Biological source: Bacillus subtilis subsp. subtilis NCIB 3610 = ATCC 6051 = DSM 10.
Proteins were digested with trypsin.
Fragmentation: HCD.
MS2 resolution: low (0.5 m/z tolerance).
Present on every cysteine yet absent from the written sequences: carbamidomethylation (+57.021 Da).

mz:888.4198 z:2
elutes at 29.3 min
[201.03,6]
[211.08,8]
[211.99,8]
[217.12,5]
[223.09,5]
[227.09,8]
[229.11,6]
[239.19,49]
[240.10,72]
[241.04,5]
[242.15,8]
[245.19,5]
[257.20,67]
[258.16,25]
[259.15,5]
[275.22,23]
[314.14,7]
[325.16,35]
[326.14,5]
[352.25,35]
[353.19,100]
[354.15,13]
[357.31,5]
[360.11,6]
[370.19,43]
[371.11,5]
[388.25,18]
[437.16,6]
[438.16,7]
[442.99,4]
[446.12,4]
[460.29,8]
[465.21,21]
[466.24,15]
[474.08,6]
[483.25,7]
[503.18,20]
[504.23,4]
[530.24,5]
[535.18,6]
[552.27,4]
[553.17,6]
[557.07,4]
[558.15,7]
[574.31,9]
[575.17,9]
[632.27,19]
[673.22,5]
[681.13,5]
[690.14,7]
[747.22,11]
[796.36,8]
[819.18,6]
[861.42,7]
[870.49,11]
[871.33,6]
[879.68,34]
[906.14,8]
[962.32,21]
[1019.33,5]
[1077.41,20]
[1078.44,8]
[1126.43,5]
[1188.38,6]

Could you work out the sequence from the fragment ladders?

The precursor at m/z 888.4198 with charge 2+ has a neutral mass of 1774.825 Da.

Reading the y ions from the C-terminus, with water plus a proton (19.018) as the start:
y2 275.22: +256.20 = possibly K/Q + K/Q
y3 388.25: +113.03 = L/I
y4 503.18: +114.93 = D
y5 632.27: +129.09 = E
y6 747.22: +114.95 = D
y7 861.42: +114.20 = N
y8 962.32: +100.90 = T
y9 1077.41: +115.09 = D
From the last y ion up to MH+: 698.42 = an unresolved gap

Reading the b ions from the N-terminus, with a proton (1.007) as the start:
b? 370.19: +369.18 = an unresolved gap
b? 483.25: +113.06 = L/I

b 483.25 plus y 1077.41 differs from the neutral mass plus two protons by 216.18 = possibly D + T, or E + S (order not shown)

These steps get as far as <369.18>L<216.18>DTNDEDL<256.20>, leaving the gaps open. Each L may be isoleucine.

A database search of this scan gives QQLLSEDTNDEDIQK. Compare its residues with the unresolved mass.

369.18: QQL, 369.201 by calculation
216.18: SE, 216.075 by calculation
256.20: QK, 256.154 by calculation
Calculated mass 1774.822 Da; observed 1774.825 Da.

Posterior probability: 99%
Matched peaks: 353.19 b3-NH3, 240.10 b2-NH3, 257.20 b2 or y2-H2O, 239.19 b2-H2O, 370.19 b3, 352.25 b3-H2O, 879.68 p-H2O 2+, 275.22 y2, 465.21 b4-H2O, 962.32 y8, 1077.41 y9, 503.18 y4, 632.27 y5, 388.25 y3, 354.15 b3-NH3 13C, 747.22 y6, 796.36 b7-H2O, 1078.44 y9 13C, 861.42 y7, 483.25 b4, 553.17 b5-NH3, 1188.38 y10-H2O, 229.11 a2, 1126.43 b10-H2O, 504.23 y4 13C, 552.27 b5-H2O